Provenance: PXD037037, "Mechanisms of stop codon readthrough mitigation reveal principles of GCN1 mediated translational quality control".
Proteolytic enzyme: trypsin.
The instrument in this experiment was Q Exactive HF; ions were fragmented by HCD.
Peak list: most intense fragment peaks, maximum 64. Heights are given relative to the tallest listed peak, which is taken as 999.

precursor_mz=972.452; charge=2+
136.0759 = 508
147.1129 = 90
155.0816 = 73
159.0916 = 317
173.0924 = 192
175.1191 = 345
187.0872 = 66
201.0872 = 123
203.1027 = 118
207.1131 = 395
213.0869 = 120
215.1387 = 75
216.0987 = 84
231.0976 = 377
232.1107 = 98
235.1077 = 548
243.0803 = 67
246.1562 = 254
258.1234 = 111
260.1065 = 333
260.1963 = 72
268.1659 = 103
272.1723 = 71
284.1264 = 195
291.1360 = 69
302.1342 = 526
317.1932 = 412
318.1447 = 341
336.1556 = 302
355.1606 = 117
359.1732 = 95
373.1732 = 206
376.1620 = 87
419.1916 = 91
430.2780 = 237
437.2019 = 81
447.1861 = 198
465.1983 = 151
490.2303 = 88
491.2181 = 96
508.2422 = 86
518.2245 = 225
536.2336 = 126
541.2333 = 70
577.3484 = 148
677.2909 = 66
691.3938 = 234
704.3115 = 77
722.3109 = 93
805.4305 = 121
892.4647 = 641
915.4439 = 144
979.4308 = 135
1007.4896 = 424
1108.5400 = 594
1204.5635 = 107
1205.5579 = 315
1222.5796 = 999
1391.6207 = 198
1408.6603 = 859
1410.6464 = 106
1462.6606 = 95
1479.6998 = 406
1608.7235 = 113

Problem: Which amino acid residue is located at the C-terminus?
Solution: R, that is, arginine.

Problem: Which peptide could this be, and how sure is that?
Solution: YATEAWNTDSNNFLAAR
Certainty: 99%

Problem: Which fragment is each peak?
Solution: {"136.08": "imm Y", "155.08": "internal-AT-H2O", "159.09": "imm W", "173.09": "internal-AT", "175.12": "y(1)", "201.09": "internal-EA", "203.10": "internal-TE-CO", "207.11": "a(2)", "213.09": "internal-TE-H2O", "216.10": "internal-NT", "231.10": "internal-TE", "235.11": "b(2)", "246.16": "y(2)", "258.12": "internal-AW", "284.13": "internal-ATE-H2O", "302.13": "internal-ATE", "317.19": "y(3)", "318.14": "b(3)-H2O", "336.16": "b(3)", "373.17": "internal-ATEA", "376.16": "internal-NNF", "430.28": "y(4)", "437.20": "a(4)", "447.19": "b(4)-H2O", "465.20": "b(4)", "508.24": "a(5)", "518.22": "b(5)-H2O", "536.23": "b(5)", "577.35": "y(5)", "691.39": "y(6)", "722.31": "b(6)", "805.43": "y(7)", "892.46": "y(8)", "1007.49": "y(9)", "1108.54": "y(10)", "1204.56": "y(11)-H2O", "1205.56": "y(11)-NH3", "1222.58": "y(11)", "1408.66": "y(12)", "1462.66": "y(13)-NH3", "1479.70": "y(13)"}

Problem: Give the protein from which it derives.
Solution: TPR_REGION domain-containing protein (rmd-2, Q8MQB5, Caenorhabditis elegans), residues 218 to 234.

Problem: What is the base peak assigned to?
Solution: The ion y(11) accounts for m/z 1222.5796: the last 11 residues (NTDSNNFLAAR), charge 1+.

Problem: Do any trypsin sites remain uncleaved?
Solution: None.